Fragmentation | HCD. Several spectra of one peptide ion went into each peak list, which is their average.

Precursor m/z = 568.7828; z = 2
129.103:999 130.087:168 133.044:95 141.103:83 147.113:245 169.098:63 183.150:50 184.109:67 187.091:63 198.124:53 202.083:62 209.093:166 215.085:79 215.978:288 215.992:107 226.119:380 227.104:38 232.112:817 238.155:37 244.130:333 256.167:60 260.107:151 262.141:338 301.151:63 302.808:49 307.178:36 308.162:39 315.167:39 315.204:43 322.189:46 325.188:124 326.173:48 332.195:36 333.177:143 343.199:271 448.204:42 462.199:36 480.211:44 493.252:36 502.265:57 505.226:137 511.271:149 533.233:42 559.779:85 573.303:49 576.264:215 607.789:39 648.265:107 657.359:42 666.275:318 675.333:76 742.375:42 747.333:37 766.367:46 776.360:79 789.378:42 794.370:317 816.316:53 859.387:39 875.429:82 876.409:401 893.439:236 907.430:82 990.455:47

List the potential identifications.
{"DKVKGEW(+31.99)DK": "99%"}

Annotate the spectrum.
147.113 y(1), 262.141 y(2), 480.211 y(3), 666.275 y(5), 794.370 y(6), 893.439 y(7), 511.271 y(8) 2+, 244.130 b(2), 343.199 b(3), 657.359 b(6), 875.429 b(7), 990.455 b(8), 129.103 y(1)-H2O, 130.087 y(1)-NH3, 462.199 y(3)-H2O, 648.265 y(5)-H2O, 776.360 y(6)-H2O, 876.409 y(7)-NH3, 502.265 y(8)-H2O 2+, 226.119 b(2)-H2O, 227.104 b(2)-NH3, 325.188 b(3)-H2O, 326.173 b(3)-NH3, 315.204 a(3), 559.779 prec-H2O 2+, 315.167 internal KGE, 533.233 internal KGEW(+31.99)

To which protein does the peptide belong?
Acid stress chaperone HdeA (hdeA, P0AES9), residues 97 to 105.

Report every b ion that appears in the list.
b2, b3, b6, b7 and b8.

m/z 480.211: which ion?
mz=480.211; ion=y(3); description=the last 3 residues (WDK), charge 1+

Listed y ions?
y1, y2, y3, y5, y6, y7 and y8.